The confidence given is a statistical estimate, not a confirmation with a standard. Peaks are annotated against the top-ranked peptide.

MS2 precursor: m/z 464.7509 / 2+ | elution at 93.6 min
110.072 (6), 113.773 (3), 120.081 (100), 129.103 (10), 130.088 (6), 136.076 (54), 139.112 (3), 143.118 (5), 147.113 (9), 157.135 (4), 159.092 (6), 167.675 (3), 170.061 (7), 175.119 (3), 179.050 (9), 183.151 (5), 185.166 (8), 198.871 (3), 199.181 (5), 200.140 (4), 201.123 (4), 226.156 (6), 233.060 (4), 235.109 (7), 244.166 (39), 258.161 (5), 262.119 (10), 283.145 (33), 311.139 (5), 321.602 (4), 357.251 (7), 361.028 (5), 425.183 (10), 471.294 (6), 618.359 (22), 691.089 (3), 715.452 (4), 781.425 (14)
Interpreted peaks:
immonium F	120.081
y1-H2O+	129.103
y1-NH3+	130.088
immonium Y	136.076
y1+	147.113
y2-H2O+	226.156
y2+	244.166
int(FN)	262.119
a2+	283.145
b2+	311.139
y3+	357.251
int(YFN)	425.183
y4+	471.294
y5+	618.359
y6+	781.425
What it could be:
1. FYFNLPK: confident, 99%
Modifications: none
Explained intensity: 75%

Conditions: Enzyme used for proteolysis: trypsin. Acquired with HCD fragmentation.